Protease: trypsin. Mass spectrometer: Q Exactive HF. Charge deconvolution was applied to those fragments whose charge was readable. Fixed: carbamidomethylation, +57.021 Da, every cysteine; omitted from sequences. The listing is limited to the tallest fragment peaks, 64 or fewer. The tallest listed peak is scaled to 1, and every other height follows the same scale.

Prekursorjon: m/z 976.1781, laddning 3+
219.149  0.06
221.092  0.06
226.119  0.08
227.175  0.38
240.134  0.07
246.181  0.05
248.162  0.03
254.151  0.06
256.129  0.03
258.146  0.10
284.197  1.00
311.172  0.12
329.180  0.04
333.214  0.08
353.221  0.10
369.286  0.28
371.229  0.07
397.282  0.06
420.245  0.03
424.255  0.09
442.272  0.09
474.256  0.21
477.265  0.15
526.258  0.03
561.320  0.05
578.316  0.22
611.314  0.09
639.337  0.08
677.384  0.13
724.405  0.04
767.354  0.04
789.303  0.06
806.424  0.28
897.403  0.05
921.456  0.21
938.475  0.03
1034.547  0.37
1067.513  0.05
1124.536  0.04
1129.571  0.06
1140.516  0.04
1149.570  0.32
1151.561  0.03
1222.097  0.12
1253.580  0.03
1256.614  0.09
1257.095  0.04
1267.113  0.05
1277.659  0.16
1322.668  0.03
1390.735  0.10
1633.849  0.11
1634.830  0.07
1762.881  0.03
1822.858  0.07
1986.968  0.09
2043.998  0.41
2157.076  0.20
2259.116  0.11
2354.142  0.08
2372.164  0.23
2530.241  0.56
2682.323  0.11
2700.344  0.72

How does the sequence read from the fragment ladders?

Precursor neutral mass is 2925.512 Da (m/z 976.1781, charge state 3+).

y series, read from the C-terminus, beginning at water plus a proton (19.018):
y2 246.181: +227.163 = possibly K + V (order not shown)
y3 333.214: +87.033 = S
y4 420.245: +87.031 = S
y5 477.265: +57.020 = G
y6 578.316: +101.051 = T
y7 677.384: +99.068 = V
y8 806.424: +129.040 = E
y9 921.456: +115.032 = D
y10 1034.547: +113.091 = L/I
y11 1149.570: +115.023 = D
y12 1277.659: +128.089 = K
y13 1390.735: +113.076 = L/I
y15 1633.849: +243.114 = possibly D + K, or G + W, or R + S (order not shown)
y16 1762.881: +129.032 = E
y18 1986.968: +224.087 = possibly H + S (order not shown)
y19 2043.998: +57.030 = G
y20 2157.076: +113.078 = L/I
y22 2372.164: +215.088 = possibly N + T, or Q + S (order not shown)
y24 2530.241: +158.077 = possibly A + S, or G + T (order not shown)
y26 2700.344: +170.103 = possibly A + V, or G + L/I (order not shown)
Subtracting the last y ion from MH+: 226.18 = a mass that would fit L/I + L/I

b series read N-terminus first; origin at a proton (1.007):
b2 227.175: +226.168 = a mass that would fit L/I + L/I
b3 284.197: +57.022 = G
b4 397.282: +113.085 = L/I

Partial sequence: [226.168 Da]GL[158.077 Da][215.088 Da]LG[224.087 Da]E[243.114 Da]LKDLDEVTGSS[227.163 Da]. L = Leu or Ile.

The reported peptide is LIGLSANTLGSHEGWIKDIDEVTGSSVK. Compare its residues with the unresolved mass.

LI accounts for the 226.168 gap (calc. 226.168).
SA accounts for the 158.077 gap (calc. 158.069).
NT accounts for the 215.088 gap (calc. 215.091).
SH accounts for the 224.087 gap (calc. 224.091).
GW accounts for the 243.114 gap (calc. 243.101).
VK accounts for the 227.163 gap (calc. 227.163).
Peptide mass: 2925.508 Da (calculated).

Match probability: 99%
Interpreted peaks: b2 = 227.175 | internal GLS-H2O = 240.134 | y2 = 246.181 | internal GLS = 258.146 | b3 = 284.197 | internal NTL-H2O = 311.172 | internal NTL = 329.180 | y3 = 333.214 | a4 = 369.286 | internal IGLS = 371.229 | b4 = 397.282 | y4 = 420.245 | y5 = 477.265 | y6 = 578.316 | y12²⁺ = 639.337 | y7 = 677.384 | y8 = 806.424 | y9 = 921.456 | b18-NH3²⁺ = 938.475 | y10 = 1034.547 | y21²⁺ = 1129.571 | y11 = 1149.570 | y23²⁺ = 1222.097 | y24-H2O²⁺ = 1256.614 | y24-NH3²⁺ = 1257.095 | y12 = 1277.659 | y13 = 1390.735 | y15 = 1633.849 | y16 = 1762.881 | y18 = 1986.968 | y19 = 2043.998 | y20 = 2157.076 | y22-H2O = 2354.142 | y22 = 2372.164 | y24 = 2530.241 | y26-H2O = 2682.323 | y26 = 2700.344